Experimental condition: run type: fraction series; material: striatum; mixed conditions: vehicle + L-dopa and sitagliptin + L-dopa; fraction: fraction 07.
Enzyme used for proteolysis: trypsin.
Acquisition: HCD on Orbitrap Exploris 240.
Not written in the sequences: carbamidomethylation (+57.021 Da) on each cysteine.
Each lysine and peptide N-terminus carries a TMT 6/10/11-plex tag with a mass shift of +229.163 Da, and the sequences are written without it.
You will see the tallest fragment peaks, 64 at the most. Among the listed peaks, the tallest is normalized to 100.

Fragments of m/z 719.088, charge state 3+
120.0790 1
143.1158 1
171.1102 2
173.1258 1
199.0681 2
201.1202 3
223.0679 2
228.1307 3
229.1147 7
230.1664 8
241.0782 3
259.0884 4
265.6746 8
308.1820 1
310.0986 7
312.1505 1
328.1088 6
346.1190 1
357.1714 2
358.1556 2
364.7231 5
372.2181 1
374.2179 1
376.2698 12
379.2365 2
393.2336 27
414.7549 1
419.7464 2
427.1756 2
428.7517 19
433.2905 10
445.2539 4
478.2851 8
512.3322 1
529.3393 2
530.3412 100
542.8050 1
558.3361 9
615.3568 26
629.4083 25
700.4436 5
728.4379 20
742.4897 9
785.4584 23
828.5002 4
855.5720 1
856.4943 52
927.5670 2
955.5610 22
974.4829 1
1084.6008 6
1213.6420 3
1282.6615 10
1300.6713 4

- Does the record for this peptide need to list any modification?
  None to report.

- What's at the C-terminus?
  Lysine, symbol K.

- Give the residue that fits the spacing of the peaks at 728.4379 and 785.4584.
  Spacing 57.0205 -> glycine (G), residue mass 57.0215.

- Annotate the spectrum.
  y1+ = 376.27, y2+ = 433.29, y3+ = 530.34, y3++ = 265.67, y4+ = 629.41, y5+ = 742.49, y6+ = 855.57, b2+ = 374.22, b3+ = 445.25, b4+ = 558.34, b5+ = 615.36, b6+ = 728.44, b7+ = 785.46, b8+ = 856.49, b9+ = 955.56, b10+ = 1084.60, b11+ = 1213.64, b12+ = 1300.67, y3-H2O+ = 512.33, b12-H2O+ = 1282.66, a6+ = 700.44, a8+ = 828.50, a9+ = 927.57, int(LG-CO) = 143.12, int(LG) = 171.11, int(SL-CO) = 173.13, int(SL) = 201.12, int(GIG) = 228.13, int(VE) = 229.11, int(EE-H2O) = 241.08, int(EE) = 259.09, int(EES-H2O) = 328.11, int(EES) = 346.12, int(GAVE) = 357.17, int(VEE) = 358.16, intact tag = 230.17

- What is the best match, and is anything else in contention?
  GSALGIGAVEESLIVPGK
Certainty: confident